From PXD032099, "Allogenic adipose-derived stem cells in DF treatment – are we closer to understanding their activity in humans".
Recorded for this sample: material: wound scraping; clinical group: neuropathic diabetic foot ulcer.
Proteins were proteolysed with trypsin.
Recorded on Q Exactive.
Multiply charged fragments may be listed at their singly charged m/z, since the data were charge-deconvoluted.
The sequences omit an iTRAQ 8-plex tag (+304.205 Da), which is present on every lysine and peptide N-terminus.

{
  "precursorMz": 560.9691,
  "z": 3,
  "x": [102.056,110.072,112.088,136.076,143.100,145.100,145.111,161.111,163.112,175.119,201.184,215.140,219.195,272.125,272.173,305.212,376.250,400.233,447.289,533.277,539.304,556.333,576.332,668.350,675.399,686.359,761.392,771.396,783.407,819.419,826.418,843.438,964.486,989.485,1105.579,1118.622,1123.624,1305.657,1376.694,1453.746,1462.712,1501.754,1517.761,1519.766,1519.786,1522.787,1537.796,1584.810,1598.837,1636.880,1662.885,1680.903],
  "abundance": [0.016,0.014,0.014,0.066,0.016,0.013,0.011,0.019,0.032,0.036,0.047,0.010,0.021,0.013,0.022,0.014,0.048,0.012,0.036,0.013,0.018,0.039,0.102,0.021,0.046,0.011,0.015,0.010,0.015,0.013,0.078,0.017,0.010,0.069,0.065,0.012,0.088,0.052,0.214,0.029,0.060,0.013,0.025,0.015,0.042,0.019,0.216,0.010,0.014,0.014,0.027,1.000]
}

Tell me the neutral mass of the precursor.
Result 1679.885 Da; calc: (m/z − 1.00728) × 3.

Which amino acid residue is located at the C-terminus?
R = arginine.

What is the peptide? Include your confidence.
AAEVYGTERQPR
How sure: almost certain

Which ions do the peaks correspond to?
102.056,imm. E
112.088,imm. R-NH3
136.076,imm. Y
175.119,y1
272.173,y2
305.212,whole tag
376.250,b1
400.233,y3
447.289,b2
539.304,y4-NH3
556.333,y4
576.332,b3
668.350,y5-NH3
675.399,b4
826.418,y7-NH3
843.438,y7
989.485,y8-NH3
1105.579,y9
1305.657,y11
1680.903,precursor

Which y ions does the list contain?
y1, y2, y3, y4, y7, y9 and y11.